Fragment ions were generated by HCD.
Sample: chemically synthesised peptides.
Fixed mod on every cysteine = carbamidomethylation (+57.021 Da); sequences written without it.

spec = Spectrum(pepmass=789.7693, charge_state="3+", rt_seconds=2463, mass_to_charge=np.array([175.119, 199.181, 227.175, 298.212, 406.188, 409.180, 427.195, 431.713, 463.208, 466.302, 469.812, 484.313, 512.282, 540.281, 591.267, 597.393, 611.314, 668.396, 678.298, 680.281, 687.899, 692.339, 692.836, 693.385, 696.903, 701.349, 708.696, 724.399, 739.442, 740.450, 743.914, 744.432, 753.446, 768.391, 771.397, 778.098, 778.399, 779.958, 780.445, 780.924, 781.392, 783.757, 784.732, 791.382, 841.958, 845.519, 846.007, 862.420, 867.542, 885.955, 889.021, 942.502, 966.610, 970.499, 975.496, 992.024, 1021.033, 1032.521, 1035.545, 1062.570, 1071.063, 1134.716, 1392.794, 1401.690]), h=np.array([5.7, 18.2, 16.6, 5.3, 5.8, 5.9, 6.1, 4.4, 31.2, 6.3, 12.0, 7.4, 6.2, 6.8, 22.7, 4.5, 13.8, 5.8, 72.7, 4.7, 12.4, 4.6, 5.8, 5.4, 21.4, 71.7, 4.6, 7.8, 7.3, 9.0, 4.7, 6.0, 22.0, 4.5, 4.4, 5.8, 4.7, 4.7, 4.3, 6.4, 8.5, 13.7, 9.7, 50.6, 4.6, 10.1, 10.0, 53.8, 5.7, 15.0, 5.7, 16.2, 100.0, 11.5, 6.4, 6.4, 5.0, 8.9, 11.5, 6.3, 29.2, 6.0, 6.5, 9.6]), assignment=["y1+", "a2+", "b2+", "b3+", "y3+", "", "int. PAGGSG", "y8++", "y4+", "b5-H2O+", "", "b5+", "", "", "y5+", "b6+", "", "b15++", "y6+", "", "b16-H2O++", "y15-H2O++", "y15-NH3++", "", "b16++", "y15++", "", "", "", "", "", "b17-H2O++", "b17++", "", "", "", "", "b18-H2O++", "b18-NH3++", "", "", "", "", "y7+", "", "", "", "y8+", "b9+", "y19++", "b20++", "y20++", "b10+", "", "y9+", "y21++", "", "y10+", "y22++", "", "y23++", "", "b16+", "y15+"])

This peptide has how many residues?
25 residues long.

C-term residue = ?
Arginine (R)

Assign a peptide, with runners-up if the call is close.
LLASVLGRGVPAGGSGLALSQGCAR
Conf.: 0.99

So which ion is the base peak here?
m/z 966.610 = b10+; the first 10 residues (LLASVLGRGV), charge 1+.

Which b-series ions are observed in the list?
b2, b3, b5, b6, b9, b10, b15, b16, b17 and b20.